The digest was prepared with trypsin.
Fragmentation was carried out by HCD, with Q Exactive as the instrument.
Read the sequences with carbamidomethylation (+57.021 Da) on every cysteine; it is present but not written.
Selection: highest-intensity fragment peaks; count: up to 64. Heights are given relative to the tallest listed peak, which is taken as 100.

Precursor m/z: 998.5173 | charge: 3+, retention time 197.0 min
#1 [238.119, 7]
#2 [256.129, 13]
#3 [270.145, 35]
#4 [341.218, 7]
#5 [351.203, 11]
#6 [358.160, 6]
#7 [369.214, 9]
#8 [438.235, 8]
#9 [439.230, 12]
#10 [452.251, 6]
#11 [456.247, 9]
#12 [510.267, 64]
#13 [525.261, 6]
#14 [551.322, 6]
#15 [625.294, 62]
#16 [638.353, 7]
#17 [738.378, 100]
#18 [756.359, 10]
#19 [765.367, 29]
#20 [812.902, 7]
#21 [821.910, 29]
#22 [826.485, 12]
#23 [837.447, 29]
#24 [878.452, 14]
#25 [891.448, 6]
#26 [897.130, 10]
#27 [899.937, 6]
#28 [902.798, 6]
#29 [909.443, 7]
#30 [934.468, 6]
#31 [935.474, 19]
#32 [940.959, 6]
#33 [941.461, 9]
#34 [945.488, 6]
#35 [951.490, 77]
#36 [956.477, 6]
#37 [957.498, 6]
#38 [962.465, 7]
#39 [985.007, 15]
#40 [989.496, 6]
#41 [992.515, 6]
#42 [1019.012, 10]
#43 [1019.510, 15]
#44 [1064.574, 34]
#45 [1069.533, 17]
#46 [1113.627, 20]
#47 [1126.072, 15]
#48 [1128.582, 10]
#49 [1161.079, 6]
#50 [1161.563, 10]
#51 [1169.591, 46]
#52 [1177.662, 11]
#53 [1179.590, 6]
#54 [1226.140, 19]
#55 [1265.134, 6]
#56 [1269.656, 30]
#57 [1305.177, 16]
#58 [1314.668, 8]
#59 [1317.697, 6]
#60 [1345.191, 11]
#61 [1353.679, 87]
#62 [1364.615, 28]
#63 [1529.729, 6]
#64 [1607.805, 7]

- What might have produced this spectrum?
  SSLPASLSLTRPCSETELLNVIN(+0.98)ATYR
Assignment confidence: 0.99

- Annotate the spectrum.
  {"int. PAS-18": 238.12, "int. PAS": 256.13, "b3-18": 270.15, "int. LLN": 341.22, "int. SLPA": 369.21, "b5-18": 438.24, "y3": 439.23, "b5": 456.25, "y4": 510.27, "y5": 625.29, "b7-18": 638.35, "y6": 738.38, "y7": 837.45, "b17-18^2": 899.94, "y24^3": 902.80, "y8-17": 934.47, "y16^2": 940.96, "y16^2 isotope": 941.46, "y8": 951.49, "b18-18^2": 956.48, "precursor-18^3": 992.52, "y17^2": 1019.01, "y17^2 isotope": 1019.51, "y9": 1064.57, "y18^2": 1069.53, "b11": 1113.63, "y19^2": 1126.07, "b21^2": 1128.58, "y20-17^2": 1161.08, "y20^2": 1169.59, "y10": 1177.66, "y21^2": 1226.14, "y22^2": 1269.66, "y23^2": 1305.18, "y24-17^2": 1345.19}